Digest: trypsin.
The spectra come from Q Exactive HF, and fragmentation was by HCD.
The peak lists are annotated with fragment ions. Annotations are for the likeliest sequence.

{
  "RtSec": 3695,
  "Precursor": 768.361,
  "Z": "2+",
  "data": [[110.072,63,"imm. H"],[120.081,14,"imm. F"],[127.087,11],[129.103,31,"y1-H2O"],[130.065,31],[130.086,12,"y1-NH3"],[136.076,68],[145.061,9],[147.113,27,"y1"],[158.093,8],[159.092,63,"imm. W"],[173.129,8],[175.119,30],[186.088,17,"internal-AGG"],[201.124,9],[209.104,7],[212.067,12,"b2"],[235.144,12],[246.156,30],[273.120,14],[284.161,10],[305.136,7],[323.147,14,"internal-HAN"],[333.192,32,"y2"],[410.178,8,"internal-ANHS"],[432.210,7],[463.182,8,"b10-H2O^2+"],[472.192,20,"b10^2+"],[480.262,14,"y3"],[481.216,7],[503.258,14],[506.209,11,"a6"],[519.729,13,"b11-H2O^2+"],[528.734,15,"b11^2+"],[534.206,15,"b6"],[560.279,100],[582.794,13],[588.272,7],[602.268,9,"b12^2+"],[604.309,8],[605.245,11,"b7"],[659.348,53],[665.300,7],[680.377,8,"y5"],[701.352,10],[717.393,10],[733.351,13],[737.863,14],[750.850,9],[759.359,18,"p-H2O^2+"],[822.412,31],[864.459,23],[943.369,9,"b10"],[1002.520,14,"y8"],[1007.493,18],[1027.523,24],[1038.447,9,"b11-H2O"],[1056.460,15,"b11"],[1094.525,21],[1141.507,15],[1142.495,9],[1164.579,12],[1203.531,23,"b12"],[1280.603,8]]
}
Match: N(-nh3)NAGGHANHSLFWK
Assignment confidence: outside chance, 35%
Alternative assignments: NN(-nh3)AGGHANHSLFWK - outside chance, 35%; something unlisted - outside chance, 30%
The doubt is over which residue is modified.
Measured neutral mass: 1534.707 Da